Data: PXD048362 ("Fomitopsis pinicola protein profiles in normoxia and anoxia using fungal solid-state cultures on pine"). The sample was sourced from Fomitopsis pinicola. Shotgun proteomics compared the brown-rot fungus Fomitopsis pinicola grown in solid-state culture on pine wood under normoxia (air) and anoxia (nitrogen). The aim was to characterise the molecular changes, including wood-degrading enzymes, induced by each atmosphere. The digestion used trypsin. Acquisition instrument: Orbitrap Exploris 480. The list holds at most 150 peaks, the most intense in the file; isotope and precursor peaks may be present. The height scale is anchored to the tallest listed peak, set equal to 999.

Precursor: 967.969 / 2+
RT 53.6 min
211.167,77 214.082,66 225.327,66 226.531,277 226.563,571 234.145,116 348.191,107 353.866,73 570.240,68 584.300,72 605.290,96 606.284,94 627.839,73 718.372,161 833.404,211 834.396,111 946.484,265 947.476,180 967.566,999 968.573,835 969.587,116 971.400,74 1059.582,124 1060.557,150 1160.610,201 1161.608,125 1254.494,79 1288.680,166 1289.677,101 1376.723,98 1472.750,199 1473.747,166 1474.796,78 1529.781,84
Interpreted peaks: 214.082 (b3-18); 234.145 (y2); 348.191 (y3); 605.290 (y5); 718.372 (y6); 833.404 (y7); 946.484 (y8); 1059.582 (y9); 1160.610 (y10); 1161.608 (y10 M+1); 1288.680 (y12); 1289.677 (y12 M+1); 1472.750 (y14); 1473.747 (y14 M+1); 1529.781 (y15)
Match: SSGSSGPSGATIIDIEQNSK
Probability correct: 99%
Lower-ranked matches: none close
Modifications: none | Chemical formula: C78H131N23O34 | Cleavages seen: 11 of 19 | Protein match: Aspergillopepsin (FOMPIDRAFT_1022551, S8FPQ4) | Protein positions: 228-247 | Observed mass: 1933.923 Da | Order taken from the database: S1-S5, P7-S8, G9-A10, E16-Q17, S19-K20